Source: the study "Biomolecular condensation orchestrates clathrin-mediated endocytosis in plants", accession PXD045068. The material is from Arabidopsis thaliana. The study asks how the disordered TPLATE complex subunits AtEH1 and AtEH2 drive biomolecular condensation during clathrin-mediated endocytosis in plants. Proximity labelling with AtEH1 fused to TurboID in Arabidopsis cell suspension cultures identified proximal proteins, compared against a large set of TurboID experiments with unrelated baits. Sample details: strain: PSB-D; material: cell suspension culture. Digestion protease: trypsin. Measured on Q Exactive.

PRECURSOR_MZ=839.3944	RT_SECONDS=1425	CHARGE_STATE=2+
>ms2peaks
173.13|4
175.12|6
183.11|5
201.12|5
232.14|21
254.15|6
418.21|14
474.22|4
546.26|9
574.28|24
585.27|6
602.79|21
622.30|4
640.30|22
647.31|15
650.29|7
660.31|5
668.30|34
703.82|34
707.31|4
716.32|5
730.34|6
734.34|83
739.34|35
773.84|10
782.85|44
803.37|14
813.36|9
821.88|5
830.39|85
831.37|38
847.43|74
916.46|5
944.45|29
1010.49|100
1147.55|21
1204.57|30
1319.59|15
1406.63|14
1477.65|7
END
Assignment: LSASDGHYISTQGEGR (prob. 99%)
Modified residues: none
Molecular formula: C69H108N22O27
Calculated mass: 1676.7754 Da
Precursor error: -0.7 ppm
Explained intensity: 96%
Bonds covered: 14 of 15
Precursor neutral mass: 1676.774 Da
Stretches of unproven order: G13-E14
Fragment assignments: 173.13 [a2], 175.12 [y1], 183.11 [b2-18], 201.12 [b2], 232.14 [y2], 254.15 [b3-18], 418.21 [y4], 474.22 [b5], 546.26 [y5], 574.28 [y10^2+], 602.79 [y11^2+], 640.30 [a7], 647.31 [y6], 650.29 [b7-18], 660.31 [y12^2+], 668.30 [b7], 703.82 [y13^2+], 730.34 [y14-18^2+], 734.34 [y7], 739.34 [y14^2+], 773.84 [y15-18^2+], 782.85 [y15^2+], 803.37 [a8], 830.39 [precursor-18^2+], 831.37 [b8], 847.43 [y8], 944.45 [b9], 1010.49 [y9], 1147.55 [y10], 1204.57 [y11], 1319.59 [y12], 1406.63 [y13], 1477.65 [y14]